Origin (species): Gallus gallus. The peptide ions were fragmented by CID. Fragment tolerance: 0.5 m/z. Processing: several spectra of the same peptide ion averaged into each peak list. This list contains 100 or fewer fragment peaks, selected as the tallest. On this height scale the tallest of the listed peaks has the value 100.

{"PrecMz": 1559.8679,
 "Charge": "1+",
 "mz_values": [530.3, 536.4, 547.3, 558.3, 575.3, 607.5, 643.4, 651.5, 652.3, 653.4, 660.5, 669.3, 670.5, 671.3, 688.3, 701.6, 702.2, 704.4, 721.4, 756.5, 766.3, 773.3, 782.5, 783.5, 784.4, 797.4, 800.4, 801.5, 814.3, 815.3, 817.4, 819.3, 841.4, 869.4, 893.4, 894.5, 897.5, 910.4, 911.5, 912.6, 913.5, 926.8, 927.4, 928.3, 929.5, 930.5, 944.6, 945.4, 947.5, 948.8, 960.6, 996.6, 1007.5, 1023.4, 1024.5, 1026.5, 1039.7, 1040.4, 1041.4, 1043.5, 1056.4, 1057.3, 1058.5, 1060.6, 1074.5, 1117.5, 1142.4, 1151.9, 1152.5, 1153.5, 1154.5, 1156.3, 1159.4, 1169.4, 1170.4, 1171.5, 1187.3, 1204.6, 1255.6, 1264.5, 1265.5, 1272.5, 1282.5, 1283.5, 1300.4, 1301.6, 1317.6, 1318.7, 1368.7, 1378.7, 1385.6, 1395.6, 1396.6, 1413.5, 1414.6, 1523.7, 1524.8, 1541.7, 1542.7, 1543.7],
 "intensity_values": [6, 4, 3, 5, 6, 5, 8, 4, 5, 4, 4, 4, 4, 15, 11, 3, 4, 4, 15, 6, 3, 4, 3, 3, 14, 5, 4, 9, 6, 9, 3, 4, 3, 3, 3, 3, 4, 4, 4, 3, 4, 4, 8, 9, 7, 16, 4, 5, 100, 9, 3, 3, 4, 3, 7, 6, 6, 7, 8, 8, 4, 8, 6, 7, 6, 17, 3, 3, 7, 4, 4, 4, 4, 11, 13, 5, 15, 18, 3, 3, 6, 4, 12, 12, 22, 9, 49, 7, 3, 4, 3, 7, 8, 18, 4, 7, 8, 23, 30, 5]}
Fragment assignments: {"721.4": "y6", "947.5": "y8", "1043.5": "y9-17", "1117.5": "y10", "1169.4": "b11-18", "1187.3": "b11", "1204.6": "y11", "1282.5": "b12-18", "1300.4": "b12", "1301.6": "b12 isotope", "1317.6": "y12", "1318.7": "y12 isotope", "1413.5": "b13", "1414.6": "b13 isotope", "1541.7": "p-18", "1542.7": "p-17"}
Match: LEISGLPENAYLLK
Assignment confidence: confident
Modifications: none
Theoretical neutral mass: 1558.8607 Da
Intensity explained: 44%
Protein match: Vitellogenin-2 (VTG2, P02845)
Location: 58-71
Order not fixed by the main ion series: L1-E2, G5-L6, P7-E8, N9-Y11